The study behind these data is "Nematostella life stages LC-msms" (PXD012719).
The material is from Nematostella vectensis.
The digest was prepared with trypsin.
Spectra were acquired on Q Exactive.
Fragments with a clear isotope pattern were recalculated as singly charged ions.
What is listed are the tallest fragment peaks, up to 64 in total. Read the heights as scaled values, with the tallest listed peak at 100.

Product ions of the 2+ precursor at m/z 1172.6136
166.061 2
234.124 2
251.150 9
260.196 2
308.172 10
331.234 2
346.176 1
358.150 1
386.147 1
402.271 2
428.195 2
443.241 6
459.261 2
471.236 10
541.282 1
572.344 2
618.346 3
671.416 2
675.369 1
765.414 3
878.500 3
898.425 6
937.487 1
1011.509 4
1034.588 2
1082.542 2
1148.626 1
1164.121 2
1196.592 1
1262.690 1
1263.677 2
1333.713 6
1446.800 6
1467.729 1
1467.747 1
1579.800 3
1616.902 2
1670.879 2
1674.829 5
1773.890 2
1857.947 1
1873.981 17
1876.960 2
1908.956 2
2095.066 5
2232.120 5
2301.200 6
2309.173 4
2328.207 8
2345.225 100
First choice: IHGYPC[+57.0215]GIIANNGVLFSEAALK (confidence 0.99)
PTMs: carbamidomethylation on C6
Molecular formula: C106H166N28O30S
Theoretical neutral mass: 2343.2045 Da
Intensity explained: 39%
Backbone bonds with an ion: 15 of 21
Protein: methylcrotonoyl-CoA carboxylase (NEMVEDRAFT_v1g204823, A7S0B5)
Neutral mass: 2343.213 Da
Ion assignments: b2 251.150, y2 260.196, b3 308.172, y3 331.234, int(HGY) 358.150, y4 402.271, int(PC[+57.0215]GI) 428.195, a4 443.241, b4 471.236, int(PC[+57.0215]GII) 541.282, y6 618.346, y7 765.414, y8 878.500, b8 898.425, y18^2+ 937.487, b9 1011.509, y10 1034.588, b10 1082.542, y11 1148.626, b11 1196.592, y13 1333.713, y14 1446.800, b15 1579.800, y16 1616.902, y18 1873.981